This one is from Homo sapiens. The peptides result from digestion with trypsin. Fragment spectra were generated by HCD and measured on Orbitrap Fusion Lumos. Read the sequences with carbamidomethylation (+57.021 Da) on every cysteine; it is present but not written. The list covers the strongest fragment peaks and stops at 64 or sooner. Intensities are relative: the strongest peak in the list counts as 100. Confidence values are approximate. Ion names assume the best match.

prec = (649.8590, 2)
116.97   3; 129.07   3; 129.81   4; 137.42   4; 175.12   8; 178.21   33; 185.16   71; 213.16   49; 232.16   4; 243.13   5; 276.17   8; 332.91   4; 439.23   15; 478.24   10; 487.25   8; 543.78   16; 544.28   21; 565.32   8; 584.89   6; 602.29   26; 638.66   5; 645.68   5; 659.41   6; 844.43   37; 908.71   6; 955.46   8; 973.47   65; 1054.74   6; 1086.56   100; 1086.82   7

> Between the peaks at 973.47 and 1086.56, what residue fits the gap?
The distance between the peaks is 113.09, which fits the residue mass of leucine or isoleucine (L/I), 113.08.

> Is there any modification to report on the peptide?
Yes. To report: a diglycine remnant of ubiquitin on K5.

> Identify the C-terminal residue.
It is arginine (R).

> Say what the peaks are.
{"y1": 175.12, "a2": 185.16, "b2": 213.16, "internal IE": 243.13, "y2": 276.17, "y3": 439.23, "y6-H2O^2": 478.24, "y7^2": 543.78, "y7^2 isotope": 544.28, "y4": 602.29, "y5": 844.43, "y6-H2O": 955.46, "y6": 973.47, "y7": 1086.56}

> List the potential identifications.
#1 VIIEK(+114.04)YYTR 0.99